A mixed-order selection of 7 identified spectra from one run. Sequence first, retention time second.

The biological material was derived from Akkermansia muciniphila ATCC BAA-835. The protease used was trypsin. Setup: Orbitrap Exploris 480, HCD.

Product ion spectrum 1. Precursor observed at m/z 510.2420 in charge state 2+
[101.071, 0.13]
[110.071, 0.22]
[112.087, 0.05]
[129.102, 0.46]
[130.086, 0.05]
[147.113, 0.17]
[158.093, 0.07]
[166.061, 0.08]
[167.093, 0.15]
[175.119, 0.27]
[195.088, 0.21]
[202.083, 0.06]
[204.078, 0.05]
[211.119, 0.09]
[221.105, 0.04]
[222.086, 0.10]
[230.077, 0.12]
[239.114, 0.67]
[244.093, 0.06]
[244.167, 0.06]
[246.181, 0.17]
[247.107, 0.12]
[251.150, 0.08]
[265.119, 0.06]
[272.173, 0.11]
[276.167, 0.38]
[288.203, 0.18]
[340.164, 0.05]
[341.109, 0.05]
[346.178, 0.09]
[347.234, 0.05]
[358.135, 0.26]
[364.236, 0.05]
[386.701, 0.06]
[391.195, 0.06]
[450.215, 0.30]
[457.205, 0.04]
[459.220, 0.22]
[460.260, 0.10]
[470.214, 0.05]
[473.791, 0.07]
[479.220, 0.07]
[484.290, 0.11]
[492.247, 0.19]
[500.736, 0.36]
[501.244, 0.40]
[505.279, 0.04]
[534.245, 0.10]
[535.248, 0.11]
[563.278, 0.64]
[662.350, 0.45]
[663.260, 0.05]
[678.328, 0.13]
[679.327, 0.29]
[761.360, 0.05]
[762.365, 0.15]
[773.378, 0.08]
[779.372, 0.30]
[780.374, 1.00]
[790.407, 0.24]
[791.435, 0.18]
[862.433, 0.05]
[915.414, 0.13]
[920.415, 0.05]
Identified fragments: y1+ (175.119), y2+ (276.167), y3+ (391.195), y4+ (492.247), y5+ (563.278), y6+ (662.350), y7+ (790.407), b2+ (230.077), b3+ (358.135), b4+ (457.205), y1-NH3+ (158.093), y7-NH3+ (773.378), y7-H2O++ (386.701), b3-NH3+ (341.109), a2+ (202.083), immonium Q (101.071), immonium R-NH3 (112.087)
Sequence: NDQVATDTR
Estimated probability: 0.99
Elution time: 7.7 minutes

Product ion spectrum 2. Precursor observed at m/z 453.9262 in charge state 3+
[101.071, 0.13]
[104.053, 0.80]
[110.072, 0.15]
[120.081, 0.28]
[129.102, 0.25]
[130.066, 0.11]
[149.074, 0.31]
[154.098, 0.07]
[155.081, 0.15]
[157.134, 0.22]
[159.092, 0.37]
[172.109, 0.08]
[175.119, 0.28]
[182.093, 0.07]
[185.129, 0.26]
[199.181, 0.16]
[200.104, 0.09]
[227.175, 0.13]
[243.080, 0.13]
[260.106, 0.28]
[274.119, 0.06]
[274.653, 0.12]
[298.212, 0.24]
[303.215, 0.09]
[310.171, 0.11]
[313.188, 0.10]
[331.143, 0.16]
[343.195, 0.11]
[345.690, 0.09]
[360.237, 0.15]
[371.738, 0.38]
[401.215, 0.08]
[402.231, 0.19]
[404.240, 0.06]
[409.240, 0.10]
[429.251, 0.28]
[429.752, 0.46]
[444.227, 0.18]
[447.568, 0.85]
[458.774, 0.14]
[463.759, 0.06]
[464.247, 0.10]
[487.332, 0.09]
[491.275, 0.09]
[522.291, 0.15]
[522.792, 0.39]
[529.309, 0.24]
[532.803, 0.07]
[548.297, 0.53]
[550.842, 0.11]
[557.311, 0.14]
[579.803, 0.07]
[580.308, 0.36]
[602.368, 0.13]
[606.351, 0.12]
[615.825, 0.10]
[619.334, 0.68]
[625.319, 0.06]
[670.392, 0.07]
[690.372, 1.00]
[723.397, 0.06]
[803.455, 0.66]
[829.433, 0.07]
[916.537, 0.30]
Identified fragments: y1+ (175.119), y2+ (303.215), y3+ (360.237), y4+ (491.275), y5+ (548.297), y5++ (274.653), y6+ (619.334), y6++ (310.171), y7+ (690.372), y7++ (345.690), y8+ (803.455), y8++ (402.231), y9+ (916.537), y9++ (458.774), b2+ (260.106), b3+ (331.143), b4+ (444.227), b5+ (557.311), b6+ (670.392), y3-NH3++ (172.109), y12-NH3++ (606.351), b2-NH3+ (243.080), int. AI-CO (157.134), int. AI (185.129), int. II-CO (199.181), int. QA (200.104), int. II (227.175), int. AII (298.212), int. QAI (313.188), immonium Q (101.071), immonium M (104.053)
Sequence: MQAIILAAGMGKR
Estimated probability: 0.99
Elution time: 27.4 minutes

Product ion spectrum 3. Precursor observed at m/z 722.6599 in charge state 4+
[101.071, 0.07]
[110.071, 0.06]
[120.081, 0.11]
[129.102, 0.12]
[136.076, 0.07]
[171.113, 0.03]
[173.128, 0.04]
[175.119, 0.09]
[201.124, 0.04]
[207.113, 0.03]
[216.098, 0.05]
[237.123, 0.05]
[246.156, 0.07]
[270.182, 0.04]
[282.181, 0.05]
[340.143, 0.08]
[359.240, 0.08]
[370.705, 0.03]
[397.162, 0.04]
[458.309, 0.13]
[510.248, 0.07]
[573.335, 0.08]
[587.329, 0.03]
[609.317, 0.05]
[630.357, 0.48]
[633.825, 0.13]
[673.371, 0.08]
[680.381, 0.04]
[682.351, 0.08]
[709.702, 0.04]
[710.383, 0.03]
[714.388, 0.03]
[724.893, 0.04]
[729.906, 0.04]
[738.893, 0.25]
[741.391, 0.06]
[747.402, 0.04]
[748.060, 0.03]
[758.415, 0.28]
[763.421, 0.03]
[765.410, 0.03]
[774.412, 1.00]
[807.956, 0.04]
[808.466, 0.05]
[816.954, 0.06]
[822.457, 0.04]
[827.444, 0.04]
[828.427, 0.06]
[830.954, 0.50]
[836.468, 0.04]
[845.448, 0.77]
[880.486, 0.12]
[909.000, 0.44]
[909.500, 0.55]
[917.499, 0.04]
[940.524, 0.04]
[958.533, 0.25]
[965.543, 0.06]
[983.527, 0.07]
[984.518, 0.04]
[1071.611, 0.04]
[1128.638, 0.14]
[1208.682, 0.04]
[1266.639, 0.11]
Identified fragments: y1+ (175.119), y2+ (246.156), y3+ (359.240), y4+ (458.309), y5+ (573.335), y6+ (630.357), y7+ (758.415), y8+ (845.448), y9+ (958.533), y10+ (1071.611), y11+ (1128.638), b3+ (340.143), b4+ (397.162), b5+ (510.248), b6+ (609.317), b9+ (983.527), b12+ (1266.639), b12++ (633.825), b13++ (682.351), b14++ (738.893), b15++ (774.412), b16++ (830.954), b17++ (880.486), b17+++ (587.329), b18++ (909.000), b19++ (965.543), y7-NH3+ (741.391), y7-H2O++ (370.705), y8-H2O+ (827.444), y8-NH3+ (828.427), y9-H2O+ (940.524), b15-H2O++ (765.410), int. GI (171.113), int. LS-CO (173.128), int. LS (201.124), int. SQ (216.098), int. GIV (270.182), int. PLA (282.181), immonium Q (101.071), immonium H (110.071), immonium F (120.081), b18++ isotope (909.500)
Sequence: MAHGIVARFPGEPLAIVGLLSQGDVIAR
Estimated probability: 0.99
Elution time: 47.6 minutes

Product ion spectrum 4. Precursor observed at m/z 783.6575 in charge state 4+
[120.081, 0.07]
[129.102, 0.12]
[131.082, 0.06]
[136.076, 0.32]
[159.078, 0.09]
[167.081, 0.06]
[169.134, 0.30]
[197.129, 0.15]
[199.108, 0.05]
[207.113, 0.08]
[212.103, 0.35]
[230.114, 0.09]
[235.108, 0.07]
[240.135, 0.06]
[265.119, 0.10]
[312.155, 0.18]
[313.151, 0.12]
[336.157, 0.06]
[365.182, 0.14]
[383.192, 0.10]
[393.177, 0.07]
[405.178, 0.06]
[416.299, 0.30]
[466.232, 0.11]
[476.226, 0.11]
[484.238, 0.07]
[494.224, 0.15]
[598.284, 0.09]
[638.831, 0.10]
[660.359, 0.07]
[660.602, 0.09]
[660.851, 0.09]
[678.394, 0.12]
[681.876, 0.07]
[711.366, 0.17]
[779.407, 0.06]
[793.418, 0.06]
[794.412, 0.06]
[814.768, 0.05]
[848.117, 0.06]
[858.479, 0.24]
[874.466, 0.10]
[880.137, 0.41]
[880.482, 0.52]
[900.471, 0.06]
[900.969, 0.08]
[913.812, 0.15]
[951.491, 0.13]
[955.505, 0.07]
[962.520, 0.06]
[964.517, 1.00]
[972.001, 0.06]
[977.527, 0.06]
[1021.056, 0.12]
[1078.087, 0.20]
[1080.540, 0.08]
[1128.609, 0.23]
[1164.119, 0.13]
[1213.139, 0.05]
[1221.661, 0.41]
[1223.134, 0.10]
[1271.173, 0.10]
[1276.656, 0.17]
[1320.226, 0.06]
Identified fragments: y3+ (416.299), y5+ (678.394), y6+ (793.418), y8+ (951.491), y9+ (1080.540), y11+ (1276.656), y11++ (638.831), y15++ (858.479), y17++ (964.517), y18++ (1021.056), y19++ (1078.087), y20++ (1128.609), y21++ (1164.119), y22+++ (814.768), y23++ (1271.173), y24+++ (880.137), y25+++ (913.812), b2+ (159.078), b3+ (230.114), b4+ (393.177), b5+ (494.224), y1-H2O+ (129.102), y17-H2O++ (955.505), y22-NH3++ (1213.139), b3-H2O+ (212.103), a2+ (131.082), a4+ (365.182), a5+ (466.232), precursor-NH3++++ (779.407), int. PV-CO (169.134), int. PV (197.129), int. TP (199.108), int. AY-CO (207.113), int. AY (235.108), int. YT (265.119), int. PVD (312.155), int. AYT (336.157), int. PVDA (383.192), int. PVDAT (484.238), int. PVDATN (598.284), immonium F (120.081), immonium Y (136.076)
Sequence: ASAYTPVDATNIPDGRILPVEGTDFDLRK
Estimated probability: 0.99
Elution time: 33.6 minutes

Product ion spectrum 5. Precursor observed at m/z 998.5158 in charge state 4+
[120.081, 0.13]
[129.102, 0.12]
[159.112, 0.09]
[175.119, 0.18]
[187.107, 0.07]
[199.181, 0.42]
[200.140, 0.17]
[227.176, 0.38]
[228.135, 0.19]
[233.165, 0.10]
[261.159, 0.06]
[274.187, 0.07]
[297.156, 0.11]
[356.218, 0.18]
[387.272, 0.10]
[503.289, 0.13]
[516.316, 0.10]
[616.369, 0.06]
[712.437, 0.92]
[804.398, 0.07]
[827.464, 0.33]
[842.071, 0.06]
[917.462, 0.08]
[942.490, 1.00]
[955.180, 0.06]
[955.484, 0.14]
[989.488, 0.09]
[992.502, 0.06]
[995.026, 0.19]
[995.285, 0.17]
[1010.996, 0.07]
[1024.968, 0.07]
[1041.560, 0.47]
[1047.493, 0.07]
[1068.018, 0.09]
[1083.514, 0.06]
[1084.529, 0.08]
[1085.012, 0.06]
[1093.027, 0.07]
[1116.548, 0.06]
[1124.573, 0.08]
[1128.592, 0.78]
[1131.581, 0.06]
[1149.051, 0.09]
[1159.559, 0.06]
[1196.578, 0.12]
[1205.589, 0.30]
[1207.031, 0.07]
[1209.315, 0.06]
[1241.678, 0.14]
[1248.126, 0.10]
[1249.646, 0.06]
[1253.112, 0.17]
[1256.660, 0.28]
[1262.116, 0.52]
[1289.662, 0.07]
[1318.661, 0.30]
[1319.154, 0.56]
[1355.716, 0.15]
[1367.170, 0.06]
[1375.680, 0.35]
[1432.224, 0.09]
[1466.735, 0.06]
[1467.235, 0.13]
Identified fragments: y1+ (175.119), y2+ (274.187), y3+ (387.272), y4+ (516.316), y6+ (712.437), y7+ (827.464), y8+ (942.490), y9+ (1041.560), y10+ (1128.592), y11+ (1241.678), y12+ (1355.716), b2+ (227.176), b3+ (356.218), b4+ (503.289), b5+ (616.369), b20++ (1205.589), b21++ (1262.116), b22++ (1318.661), b23++ (1375.680), b23+++ (917.462), b24++ (1432.224), b20-H2O++ (1196.578), b21-H2O++ (1253.112), b23-NH3++ (1367.170), b25-H2O++ (1466.735), b25-NH3++ (1467.235), a2+ (199.181), int. SV-CO (159.112), int. SV (187.107), int. AK (200.140), int. IN (228.135), int. FI-CO (233.165), int. FI (261.159), immonium F (120.081), b22++ isotope (1319.154)
Sequence: ILEFISDDHFLAKRYEDTESLINLSVDDPVELVR
Estimated probability: 0.99
Elution time: 46.6 minutes

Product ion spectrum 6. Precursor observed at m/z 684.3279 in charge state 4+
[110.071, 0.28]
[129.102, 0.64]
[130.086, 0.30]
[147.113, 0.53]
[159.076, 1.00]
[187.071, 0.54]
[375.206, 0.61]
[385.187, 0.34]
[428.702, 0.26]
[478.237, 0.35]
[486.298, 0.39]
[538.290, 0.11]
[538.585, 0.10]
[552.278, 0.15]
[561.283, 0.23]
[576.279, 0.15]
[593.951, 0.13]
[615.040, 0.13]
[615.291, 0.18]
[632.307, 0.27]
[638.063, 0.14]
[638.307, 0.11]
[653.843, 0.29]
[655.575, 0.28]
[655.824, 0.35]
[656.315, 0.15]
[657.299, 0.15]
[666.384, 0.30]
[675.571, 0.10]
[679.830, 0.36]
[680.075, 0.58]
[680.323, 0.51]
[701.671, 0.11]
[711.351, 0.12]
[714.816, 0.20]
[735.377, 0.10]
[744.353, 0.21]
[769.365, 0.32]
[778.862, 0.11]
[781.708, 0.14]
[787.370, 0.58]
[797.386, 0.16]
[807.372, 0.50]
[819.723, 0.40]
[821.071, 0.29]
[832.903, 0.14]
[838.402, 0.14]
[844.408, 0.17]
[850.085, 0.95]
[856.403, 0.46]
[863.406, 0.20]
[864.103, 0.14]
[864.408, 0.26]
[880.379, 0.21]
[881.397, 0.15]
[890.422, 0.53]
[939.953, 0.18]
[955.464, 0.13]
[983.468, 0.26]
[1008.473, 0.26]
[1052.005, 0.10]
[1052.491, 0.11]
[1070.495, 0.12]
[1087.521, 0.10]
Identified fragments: y1+ (147.113), y3+ (375.206), y5+ (632.307), y6+ (769.365), y6++ (385.187), y7+ (856.403), y7++ (428.702), y8+ (955.464), y8++ (478.237), y9+ (1070.495), y11++ (657.299), y12++ (714.816), y13++ (778.862), y14++ (807.372), y14+++ (538.585), y15+++ (576.279), y21+++ (821.071), y22+++ (850.085), y23++++ (655.575), b2+ (187.071), b8+ (880.379), b9+ (1008.473), b10++ (561.283), b12++ (653.843), b13++ (711.351), b15++ (832.903), b16++ (890.422), b16+++ (593.951), b17++ (939.953), b18++ (983.468), b19++ (1052.005), b19+++ (701.671), b20+++ (744.353), b21+++ (787.370), b22+++ (819.723), b23+++ (863.406), y1-H2O+ (129.102), y1-NH3+ (130.086), y9-H2O+ (1052.491), b10-H2O++ (552.278), a2+ (159.076), precursor-H2O++++ (679.830), precursor-NH3++++ (680.075), immonium H (110.071), y23++++ isotope (655.824), precursor-NH3++++ isotope (680.323)
Sequence: DASGYRTEKLGKDGWDVSHQEPMK
Estimated probability: 0.99
Elution time: 19.2 minutes

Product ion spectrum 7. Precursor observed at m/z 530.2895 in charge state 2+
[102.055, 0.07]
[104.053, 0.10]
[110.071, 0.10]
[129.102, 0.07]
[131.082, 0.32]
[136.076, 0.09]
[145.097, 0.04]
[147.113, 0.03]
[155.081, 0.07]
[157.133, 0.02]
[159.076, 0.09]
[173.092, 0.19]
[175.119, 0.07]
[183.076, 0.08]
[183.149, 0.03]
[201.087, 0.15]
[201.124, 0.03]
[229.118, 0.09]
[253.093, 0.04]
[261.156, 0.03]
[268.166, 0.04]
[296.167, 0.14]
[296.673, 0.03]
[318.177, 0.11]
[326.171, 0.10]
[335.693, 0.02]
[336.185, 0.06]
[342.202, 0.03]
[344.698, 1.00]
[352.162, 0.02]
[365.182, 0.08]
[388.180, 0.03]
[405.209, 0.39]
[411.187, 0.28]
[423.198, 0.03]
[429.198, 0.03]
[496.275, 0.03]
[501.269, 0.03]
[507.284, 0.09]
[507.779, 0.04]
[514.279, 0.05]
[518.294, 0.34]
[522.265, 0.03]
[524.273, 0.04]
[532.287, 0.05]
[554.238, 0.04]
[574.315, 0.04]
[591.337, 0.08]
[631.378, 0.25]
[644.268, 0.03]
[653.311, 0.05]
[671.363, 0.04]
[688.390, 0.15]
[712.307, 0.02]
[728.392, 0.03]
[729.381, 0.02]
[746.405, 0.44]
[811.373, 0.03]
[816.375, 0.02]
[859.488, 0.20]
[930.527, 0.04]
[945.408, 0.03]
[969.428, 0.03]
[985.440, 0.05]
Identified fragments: y1+ (147.113), y2+ (261.156), y3+ (318.177), y4+ (405.209), y5+ (518.294), y6+ (631.378), y7+ (746.405), y8+ (859.488), y9+ (930.527), b2+ (201.087), b4+ (429.198), y1-H2O+ (129.102), y4-NH3+ (388.180), y5-NH3+ (501.269), y7-H2O+ (728.392), y7-NH3+ (729.381), b2-H2O+ (183.076), b4-H2O+ (411.187), b5-H2O+ (524.273), a1+ (102.055), a2+ (173.092), int. LS (201.124), int. LD (229.118), int. LDL (342.202)
Sequence: EALDLLSGNK
Estimated probability: 0.99
Probably co-isolated: SAMGLHDVYEPLDPPYRR (4+, m/z 529.76): b2+ (159.076), y1+ (175.119), y4+ (591.337), y5+ (688.390), b7+ (712.307), b8+ (811.373)
Elution time: 27.0 minutes